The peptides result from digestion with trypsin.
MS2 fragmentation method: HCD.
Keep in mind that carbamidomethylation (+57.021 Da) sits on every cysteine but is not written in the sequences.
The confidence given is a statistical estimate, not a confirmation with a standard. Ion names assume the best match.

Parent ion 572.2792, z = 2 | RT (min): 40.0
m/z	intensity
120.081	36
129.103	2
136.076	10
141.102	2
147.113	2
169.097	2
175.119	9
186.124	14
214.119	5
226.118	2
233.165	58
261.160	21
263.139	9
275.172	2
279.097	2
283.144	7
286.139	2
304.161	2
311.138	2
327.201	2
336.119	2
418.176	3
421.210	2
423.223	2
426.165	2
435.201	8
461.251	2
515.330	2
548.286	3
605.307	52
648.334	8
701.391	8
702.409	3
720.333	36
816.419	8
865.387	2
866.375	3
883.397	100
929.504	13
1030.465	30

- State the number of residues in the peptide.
  Residues: 9.

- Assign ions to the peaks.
  immonium F 120.081
immonium Y 136.076
y1 175.119
a2 233.165
b2 261.160
YD internal 279.097
FY-28 internal 283.144
DGI internal 286.139
y2 304.161
FY internal 311.138
YDG internal 336.119
y3-17 418.176
FYD internal 426.165
y3 435.201
y4 548.286
y5 605.307
y6 720.333
y7-18 865.387
y7-17 866.375
y7 883.397
y8 1030.465

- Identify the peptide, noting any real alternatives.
  IFYDGIMER (secure)

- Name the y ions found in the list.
  y1, y2, y3, y4, y5, y6, y7 and y8.

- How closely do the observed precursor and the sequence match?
  The calculated m/z comes out at 572.2788, for an error of +0.7 ppm.